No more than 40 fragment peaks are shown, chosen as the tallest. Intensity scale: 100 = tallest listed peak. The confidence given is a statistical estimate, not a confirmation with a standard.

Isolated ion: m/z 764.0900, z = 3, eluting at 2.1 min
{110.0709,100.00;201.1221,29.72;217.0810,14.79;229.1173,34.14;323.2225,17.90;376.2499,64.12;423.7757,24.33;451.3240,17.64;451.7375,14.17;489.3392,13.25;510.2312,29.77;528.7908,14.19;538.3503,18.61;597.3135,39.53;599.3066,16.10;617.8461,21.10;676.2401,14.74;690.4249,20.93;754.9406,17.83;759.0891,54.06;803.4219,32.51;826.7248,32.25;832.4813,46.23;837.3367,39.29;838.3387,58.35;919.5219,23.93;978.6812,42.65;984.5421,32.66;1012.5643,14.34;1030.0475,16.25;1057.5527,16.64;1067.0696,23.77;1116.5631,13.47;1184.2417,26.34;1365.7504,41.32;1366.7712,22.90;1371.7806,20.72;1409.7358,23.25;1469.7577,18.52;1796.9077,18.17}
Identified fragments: 451.32 y1 +K[TMTpro]; 538.35 y2 +S; 984.54 y6; 617.85 y8^2 +HL; 376.25 b1 +[TMTpro]-A; 489.34 b2 +I; 832.48 b6; 919.52 b7 +S; 528.79 b8^2 +H; 597.31 b9^2 +H; 803.42 b13^2; 110.07 immonium H
Top candidate: [TMTpro]-AIQGGTSHHLGQNFSK[TMTpro] (prob. 0.99)
Monoisotopic mass: 2289.2475 Da; Share of listed intensity explained: 37%; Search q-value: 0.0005; Protein: Bifunctional glutamate/proline--tRNA ligase (EPRS1, P07814); Protein positions: 1235-1250; Residues whose order the peaks leave open: Q3-T6, G11-N13

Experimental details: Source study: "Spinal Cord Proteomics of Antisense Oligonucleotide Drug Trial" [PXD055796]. Source organism: Homo sapiens. Digest: trypsin. Spectra from Orbitrap Astral, fragmentation method HCD.